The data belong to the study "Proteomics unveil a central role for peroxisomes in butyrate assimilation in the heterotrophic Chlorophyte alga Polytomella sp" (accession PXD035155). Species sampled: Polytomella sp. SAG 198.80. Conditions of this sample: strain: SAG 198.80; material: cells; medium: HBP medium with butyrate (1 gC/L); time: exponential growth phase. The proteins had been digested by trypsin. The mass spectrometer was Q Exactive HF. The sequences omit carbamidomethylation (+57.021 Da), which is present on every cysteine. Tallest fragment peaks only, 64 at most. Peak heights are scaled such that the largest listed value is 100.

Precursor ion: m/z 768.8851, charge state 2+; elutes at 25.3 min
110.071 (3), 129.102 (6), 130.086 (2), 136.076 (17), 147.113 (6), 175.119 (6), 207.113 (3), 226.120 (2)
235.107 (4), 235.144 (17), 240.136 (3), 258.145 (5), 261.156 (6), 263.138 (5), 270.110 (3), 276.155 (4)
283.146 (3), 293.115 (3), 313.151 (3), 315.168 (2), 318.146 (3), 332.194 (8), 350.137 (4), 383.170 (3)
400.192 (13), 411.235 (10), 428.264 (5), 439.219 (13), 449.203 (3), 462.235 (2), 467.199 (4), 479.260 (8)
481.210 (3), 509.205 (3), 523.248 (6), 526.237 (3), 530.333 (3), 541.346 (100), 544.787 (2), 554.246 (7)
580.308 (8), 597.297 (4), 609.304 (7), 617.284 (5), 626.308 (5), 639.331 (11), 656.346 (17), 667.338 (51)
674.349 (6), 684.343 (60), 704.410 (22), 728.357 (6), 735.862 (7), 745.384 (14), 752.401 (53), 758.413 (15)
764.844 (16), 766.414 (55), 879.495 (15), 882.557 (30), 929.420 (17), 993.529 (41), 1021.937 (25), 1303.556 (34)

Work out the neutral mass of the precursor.
Computed: 1535.756 Da. Method: (m/z − 1.00728) × 2.

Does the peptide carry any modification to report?
None.

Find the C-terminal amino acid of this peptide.
Lysine (K)

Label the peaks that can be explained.
129.102: y1-H2O, 130.086: y1-NH3, 147.113: y1, 261.156: y2, 313.151: PSQ internal, 315.168: y3-NH3, 332.194: y3, 462.235: y4-NH3, 479.260: y4, 580.308: y5, 667.338: y6, 766.414: y7, 879.495: y8, 993.529: y9

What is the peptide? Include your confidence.
SSGPSQNLVSTFANK
Posterior probability: 0.99
Next best: none in contention